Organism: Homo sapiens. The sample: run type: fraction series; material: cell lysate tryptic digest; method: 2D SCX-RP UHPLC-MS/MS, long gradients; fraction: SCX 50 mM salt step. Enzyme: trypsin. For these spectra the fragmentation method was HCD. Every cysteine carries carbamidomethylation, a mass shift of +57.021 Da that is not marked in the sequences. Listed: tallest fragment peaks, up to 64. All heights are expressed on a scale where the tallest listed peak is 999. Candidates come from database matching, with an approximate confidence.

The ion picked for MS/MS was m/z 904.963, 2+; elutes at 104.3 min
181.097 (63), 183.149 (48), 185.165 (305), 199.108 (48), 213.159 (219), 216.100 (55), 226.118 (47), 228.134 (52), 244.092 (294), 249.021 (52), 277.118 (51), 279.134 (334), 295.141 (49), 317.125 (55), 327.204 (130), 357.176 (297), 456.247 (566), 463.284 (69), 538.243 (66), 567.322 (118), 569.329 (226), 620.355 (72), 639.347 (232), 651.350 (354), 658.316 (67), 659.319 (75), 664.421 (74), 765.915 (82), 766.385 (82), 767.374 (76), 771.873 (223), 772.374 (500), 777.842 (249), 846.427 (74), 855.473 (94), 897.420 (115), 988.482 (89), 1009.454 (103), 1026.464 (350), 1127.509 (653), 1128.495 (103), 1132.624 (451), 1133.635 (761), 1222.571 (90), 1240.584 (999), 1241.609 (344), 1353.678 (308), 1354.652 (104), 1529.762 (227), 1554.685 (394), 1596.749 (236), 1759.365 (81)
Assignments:
- y4, 463.28
- y6, 651.35
- y7, 766.39
- y8, 897.42
- y9, 1026.46
- y10, 1127.51
- y11, 1240.58
- y12, 1353.68
- y14, 1596.75
- b2, 213.16
- b3, 327.20
- b4, 456.25
- b5, 569.33
- y11-H2O, 1222.57
- y15-H2O++, 846.43
- a2, 185.17
- internal NQ[Deamidated]-CO, 216.10
- internal IN, 228.13
- internal NQ[Deamidated], 244.09
- internal INQ[Deamidated], 357.18
Hits:
#1 VINQ[Deamidated]ILTEMDGMSTKK [very likely]
Formula: C76H133N19O27S2 | Monoisotopic mass: 1807.9060 Da | Matched intensity: 51% | Backbone bonds with an ion: 10 of 15 | Protein match: Transitional endoplasmic reticulum ATPase (VCP, P55072) | Residues: 600-615 | Order not fixed by the main ion series: V1-I2, G11-M12, S13-K16